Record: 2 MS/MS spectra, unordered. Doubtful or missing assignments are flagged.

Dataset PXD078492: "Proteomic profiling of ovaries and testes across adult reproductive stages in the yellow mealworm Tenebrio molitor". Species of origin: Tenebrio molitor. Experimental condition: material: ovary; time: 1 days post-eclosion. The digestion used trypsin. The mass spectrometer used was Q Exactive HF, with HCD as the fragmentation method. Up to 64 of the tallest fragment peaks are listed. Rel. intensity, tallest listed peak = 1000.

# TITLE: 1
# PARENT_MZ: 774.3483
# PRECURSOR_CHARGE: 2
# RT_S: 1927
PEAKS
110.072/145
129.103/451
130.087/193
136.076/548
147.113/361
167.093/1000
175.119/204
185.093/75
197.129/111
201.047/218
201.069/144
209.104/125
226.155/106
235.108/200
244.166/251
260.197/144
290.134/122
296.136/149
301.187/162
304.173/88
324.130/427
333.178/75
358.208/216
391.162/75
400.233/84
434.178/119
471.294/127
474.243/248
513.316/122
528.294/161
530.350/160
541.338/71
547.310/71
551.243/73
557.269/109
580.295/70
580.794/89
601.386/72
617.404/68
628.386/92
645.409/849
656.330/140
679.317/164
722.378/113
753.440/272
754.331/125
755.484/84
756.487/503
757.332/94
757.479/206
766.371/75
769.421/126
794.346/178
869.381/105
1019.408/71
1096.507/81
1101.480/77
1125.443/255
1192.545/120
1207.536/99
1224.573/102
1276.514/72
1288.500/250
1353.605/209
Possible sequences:
#1 H[Carbamidomethyl]EQNIDC[Carbamidomethyl]GGGYIK (confidence 50%)
#2 [Carbamidomethyl]-HEQNIDC[Carbamidomethyl]GGGYIK (confidence 35%)
#3 HE[Carbamidomethyl]QNIDC[Carbamidomethyl]GGGYIK (confidence 5%)
Too few site-determining ions to place the modification firmly.
Peak annotations for the first candidate:
  147.113 y1
  260.197 y2
  869.381 y8
  1096.507 y10
  1224.573 y11
  1353.605 y12
  324.130 b2
  679.317 b5
  794.346 b6
  1125.443 b10
  1288.500 b11
  129.103 y1-H2O
  130.087 y1-NH3
  1207.536 y11-NH3
  434.178 b3-H2O
  167.093 a1
  296.136 a2
  110.072 imm(H)
  136.076 imm(Y)

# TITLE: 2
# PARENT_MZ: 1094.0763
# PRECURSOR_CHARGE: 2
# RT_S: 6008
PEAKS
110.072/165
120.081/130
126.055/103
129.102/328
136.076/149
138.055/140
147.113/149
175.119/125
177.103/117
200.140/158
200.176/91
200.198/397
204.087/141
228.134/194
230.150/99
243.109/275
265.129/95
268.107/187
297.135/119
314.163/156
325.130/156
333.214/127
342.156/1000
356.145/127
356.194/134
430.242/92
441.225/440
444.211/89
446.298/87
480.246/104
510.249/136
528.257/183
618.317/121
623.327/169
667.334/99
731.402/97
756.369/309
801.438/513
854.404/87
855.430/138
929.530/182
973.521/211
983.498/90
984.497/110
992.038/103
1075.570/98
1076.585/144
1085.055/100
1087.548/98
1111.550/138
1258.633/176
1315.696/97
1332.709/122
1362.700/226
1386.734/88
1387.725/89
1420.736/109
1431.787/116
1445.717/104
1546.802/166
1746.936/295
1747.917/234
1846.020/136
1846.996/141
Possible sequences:
#1 [Carbamidomethyl]-FHVSLDVQQFKPEEISVK (confidence 75%)
#2 FH[Carbamidomethyl]VSLDVQQFKPEEISVK (confidence 10%)
Too few site-determining ions to place the modification firmly.
Peak annotations for the first candidate:
  147.113 y1
  333.214 y3
  446.298 y4
  801.438 y7
  929.530 y8
  1076.585 y9
  1332.709 y11
  1431.787 y12
  1546.802 y13
  1746.936 y15
  1846.020 y16
  992.038 y17^2+
  342.156 b2
  441.225 b3
  528.257 b4
  756.369 b6
  855.430 b7
  983.498 b8
  1111.550 b9
  1258.633 b10
  1386.734 b11
  129.102 y1-H2O
  1315.696 y11-NH3
  510.249 b4-H2O
  623.327 b5-H2O
  177.103 a1
  314.163 a2
  200.140 VQ-CO internal
  228.134 VQ internal
  356.145 PEE internal
  356.194 VQQ internal
  110.072 imm(H)
  120.081 imm(F)
  984.497 b8 M+1